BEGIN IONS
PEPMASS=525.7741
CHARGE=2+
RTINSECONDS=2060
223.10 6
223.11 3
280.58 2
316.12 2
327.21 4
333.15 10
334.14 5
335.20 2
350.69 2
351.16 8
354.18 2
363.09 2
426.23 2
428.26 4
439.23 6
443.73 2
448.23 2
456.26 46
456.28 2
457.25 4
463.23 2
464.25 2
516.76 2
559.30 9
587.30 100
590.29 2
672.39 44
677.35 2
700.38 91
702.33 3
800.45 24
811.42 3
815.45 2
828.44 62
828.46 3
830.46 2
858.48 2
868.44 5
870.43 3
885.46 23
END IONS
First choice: RGLEMLQGF [0.99]
Mods: none; Formula: C46H75N13O13S; Cleavages seen: 6 of 8; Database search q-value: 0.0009; Protein match: Stimulated by retinoic acid gene 6 protein-like (Stra6l, Q9DBN1); Order taken from the database: R1-L3
Peak identities:
- y2, 223.11
- b3, 327.21
- y3-H2O, 333.15
- y3-NH3, 334.14
- b6++, 350.69
- y3, 351.16
- a4, 428.26
- b4-NH3, 439.23
- b4, 456.26
- y4, 464.25
- precursor-H2O++, 516.76
- a5, 559.30
- b5, 587.30
- a6, 672.39
- b6, 700.38
- a7, 800.45
- b7-NH3, 811.42
- b7, 828.44
- b8-NH3, 868.44
- b8, 885.46

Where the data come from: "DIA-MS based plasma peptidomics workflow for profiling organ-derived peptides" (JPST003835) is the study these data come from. Taxon: Mus musculus. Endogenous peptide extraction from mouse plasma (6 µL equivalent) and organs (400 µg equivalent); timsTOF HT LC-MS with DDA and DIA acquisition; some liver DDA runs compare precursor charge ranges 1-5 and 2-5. The sample: material: plasma; extract: endogenous peptide extract. The samples were not digested with a protease. Data were collected on timsTOF HT.